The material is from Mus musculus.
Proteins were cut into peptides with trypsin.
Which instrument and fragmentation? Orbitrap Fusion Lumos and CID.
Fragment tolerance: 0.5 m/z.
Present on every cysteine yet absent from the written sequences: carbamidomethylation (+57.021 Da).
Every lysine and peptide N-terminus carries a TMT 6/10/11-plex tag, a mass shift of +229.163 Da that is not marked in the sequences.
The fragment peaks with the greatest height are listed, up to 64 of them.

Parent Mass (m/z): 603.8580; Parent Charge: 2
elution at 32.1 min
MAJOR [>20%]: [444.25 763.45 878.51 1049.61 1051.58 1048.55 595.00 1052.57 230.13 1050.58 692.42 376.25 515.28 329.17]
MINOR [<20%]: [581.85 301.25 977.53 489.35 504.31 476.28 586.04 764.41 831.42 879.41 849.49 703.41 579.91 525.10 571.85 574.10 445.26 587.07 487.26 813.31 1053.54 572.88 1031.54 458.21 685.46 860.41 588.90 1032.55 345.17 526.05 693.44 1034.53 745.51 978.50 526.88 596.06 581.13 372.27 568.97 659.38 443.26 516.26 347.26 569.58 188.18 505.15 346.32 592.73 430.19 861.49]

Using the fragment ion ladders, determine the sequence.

A neutral mass of 1205.701 Da follows from the precursor at m/z 603.8580 with charge 2+.

Start at 19.018 (water plus a proton) and follow the y series from the C-terminus:
y1 376.25: +357.23 = K(+229.16)
y2 504.31: +128.06 = Q
y4 692.42: +188.11 = perhaps G + M, or S + T (order unknown)
y5 763.45: +71.03 = A
y6 878.51: +115.06 = D
Gap from the last y ion to MH+: 328.20 = V with the terminal +229.16

The b series is read from the N-terminus and starts from a proton (1.007):
b1 329.17: +328.16 = V with the terminal +229.16
b2 444.25: +115.08 = D
b3 515.28: +71.03 = A
b5 703.41: +188.13 = perhaps G + M, or S + T (order unknown)
b6 831.42: +128.01 = Q
(MH+ - H2O) less the final b ion: 357.28 = K(+229.16)

These steps get as far as VDA[188.13]QK, leaving the gaps open.

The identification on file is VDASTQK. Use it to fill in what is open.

ST accounts for the 188.13 gap (calc. 188.080).
Its calculated mass is 1205.702 Da, and the precursor gives 1205.701.

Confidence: strong
Peak labels: 301.25 a1, 329.17 b1, 376.25 y1, 444.25 b2, 445.26 b2 isotope, 504.31 y2, 505.15 y2 isotope, 515.28 b3, 516.26 b3 isotope, 595.00 parent-H2O 2+, 685.46 b5-H2O, 692.42 y4, 693.44 y4 isotope, 703.41 b5, 745.51 y5-H2O, 763.45 y5, 764.41 y5 isotope, 813.31 b6-H2O, 831.42 b6, 860.41 y6-H2O, 878.51 y6, 879.41 y6 isotope